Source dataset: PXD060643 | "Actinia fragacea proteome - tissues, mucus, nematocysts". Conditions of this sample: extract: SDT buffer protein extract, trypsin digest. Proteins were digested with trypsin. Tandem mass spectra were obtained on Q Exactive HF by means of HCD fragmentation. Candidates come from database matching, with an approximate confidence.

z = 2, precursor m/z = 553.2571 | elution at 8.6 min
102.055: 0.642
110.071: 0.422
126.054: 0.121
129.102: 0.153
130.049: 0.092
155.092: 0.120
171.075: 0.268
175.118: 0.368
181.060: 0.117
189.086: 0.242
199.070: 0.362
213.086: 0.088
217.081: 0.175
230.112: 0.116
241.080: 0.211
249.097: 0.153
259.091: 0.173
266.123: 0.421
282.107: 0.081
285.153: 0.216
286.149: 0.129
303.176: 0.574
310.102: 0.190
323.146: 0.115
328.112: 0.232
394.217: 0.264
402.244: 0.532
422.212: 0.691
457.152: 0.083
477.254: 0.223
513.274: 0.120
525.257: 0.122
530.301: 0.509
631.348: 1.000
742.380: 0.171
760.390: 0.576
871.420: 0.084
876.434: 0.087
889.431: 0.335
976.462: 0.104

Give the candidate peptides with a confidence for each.
1. ESEETQVQR: 0.99

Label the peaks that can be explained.
102.055: a1+
175.118: y1+
189.086: a2+
199.070: b2-H2O+
217.081: b2+
230.112: internal TQ
241.080: internal EE-H2O
259.091: internal EE
286.149: y2-NH3+
303.176: y2+
328.112: b3-H2O+
402.244: y3+
457.152: b4-H2O+
513.274: y4-NH3+
530.301: y4+
631.348: y5+
742.380: y6-H2O+
760.390: y6+
871.420: y7-H2O+
889.431: y7+
976.462: y8+

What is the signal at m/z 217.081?
Assignment for m/z 217.081: b2+, i.e. the first 2 residues (ES), charge 1+.

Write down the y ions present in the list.
y1, y2, y3, y4, y5, y6, y7 and y8.